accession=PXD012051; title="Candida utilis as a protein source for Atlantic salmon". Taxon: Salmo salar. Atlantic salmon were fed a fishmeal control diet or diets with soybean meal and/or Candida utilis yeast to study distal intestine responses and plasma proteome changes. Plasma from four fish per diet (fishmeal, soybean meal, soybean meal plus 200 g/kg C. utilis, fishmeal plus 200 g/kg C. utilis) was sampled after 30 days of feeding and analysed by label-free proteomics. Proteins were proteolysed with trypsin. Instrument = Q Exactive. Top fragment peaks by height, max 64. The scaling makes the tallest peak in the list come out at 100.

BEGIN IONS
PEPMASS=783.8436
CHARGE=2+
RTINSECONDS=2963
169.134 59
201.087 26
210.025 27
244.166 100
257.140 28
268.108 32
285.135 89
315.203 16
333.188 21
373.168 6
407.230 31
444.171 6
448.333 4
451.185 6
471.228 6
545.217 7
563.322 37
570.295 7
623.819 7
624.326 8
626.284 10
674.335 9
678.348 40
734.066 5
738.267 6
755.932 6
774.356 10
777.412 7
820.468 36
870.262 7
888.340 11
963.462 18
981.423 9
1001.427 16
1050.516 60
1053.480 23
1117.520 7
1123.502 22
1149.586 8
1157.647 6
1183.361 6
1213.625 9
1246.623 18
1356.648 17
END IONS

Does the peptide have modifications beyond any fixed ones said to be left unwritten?
Yes, record carbamidomethylation on C7.

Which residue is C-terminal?
It is lysine (K).

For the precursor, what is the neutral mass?
The value is 1565.673 Da, the product of (m/z − 1.00728) and 2.

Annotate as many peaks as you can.
244.166: y2, 201.087: b2, 1123.502: y10, 315.203: y3, 626.284: y11++, 981.423: y8, 674.335: y6, 444.171: b4

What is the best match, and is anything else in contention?
#1 AEDQAAC[Carbamidomethyl]FTEEAPK (prob. 99%)